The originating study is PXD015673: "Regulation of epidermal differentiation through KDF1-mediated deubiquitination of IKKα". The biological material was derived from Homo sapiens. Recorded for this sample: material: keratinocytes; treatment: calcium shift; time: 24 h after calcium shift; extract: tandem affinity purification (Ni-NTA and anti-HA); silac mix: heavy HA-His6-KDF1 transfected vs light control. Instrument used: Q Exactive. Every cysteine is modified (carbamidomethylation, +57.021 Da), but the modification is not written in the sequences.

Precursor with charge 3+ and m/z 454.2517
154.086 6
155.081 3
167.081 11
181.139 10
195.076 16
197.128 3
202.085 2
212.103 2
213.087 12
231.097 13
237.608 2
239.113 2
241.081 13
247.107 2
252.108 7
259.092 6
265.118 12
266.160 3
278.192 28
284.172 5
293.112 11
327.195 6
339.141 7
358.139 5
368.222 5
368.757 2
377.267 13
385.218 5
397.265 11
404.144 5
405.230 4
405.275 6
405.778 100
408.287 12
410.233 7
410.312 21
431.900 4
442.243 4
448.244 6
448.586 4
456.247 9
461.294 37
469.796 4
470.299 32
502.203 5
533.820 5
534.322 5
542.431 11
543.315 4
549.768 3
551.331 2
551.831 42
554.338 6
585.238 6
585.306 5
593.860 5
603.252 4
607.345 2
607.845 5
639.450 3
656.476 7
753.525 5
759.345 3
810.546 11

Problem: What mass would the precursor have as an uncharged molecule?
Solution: That works out to 1359.733 Da: (m/z − 1.00728) × 3.

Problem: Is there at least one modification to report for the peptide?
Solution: Yes. To be listed: a SILAC label on K8, a SILAC label on K9 and a heavy SILAC label on R11.

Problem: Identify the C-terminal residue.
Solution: Residue: arginine (R).

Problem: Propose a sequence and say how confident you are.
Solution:
- EEYEGPNK[+4.0251]K[+4.0251]PR[+6.0201], probability 0.99

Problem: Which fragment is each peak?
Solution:
  181.139 y1+
  278.192 y2+
  410.312 y3+
  542.431 y4+
  656.476 y5+
  753.525 y6+
  377.267 y6++
  810.546 y7+
  405.778 y7++
  470.299 y8++
  551.831 y9++
  368.222 y9+++
  259.092 b2+
  639.450 y5-NH3+
  368.757 y6-NH3++
  397.265 y7-NH3++
  461.294 y8-H2O++
  543.315 y9-NH3++
  607.345 y10-H2O++
  607.845 y10-NH3++
  241.081 b2-H2O+
  404.144 b3-H2O+
  231.097 a2+
  448.244 parent-H2O+++
  155.081 internal-GP
  212.103 internal-PN
  265.118 internal-EY-CO
  293.112 internal-EY
  448.586 parent-H2O+++ M+1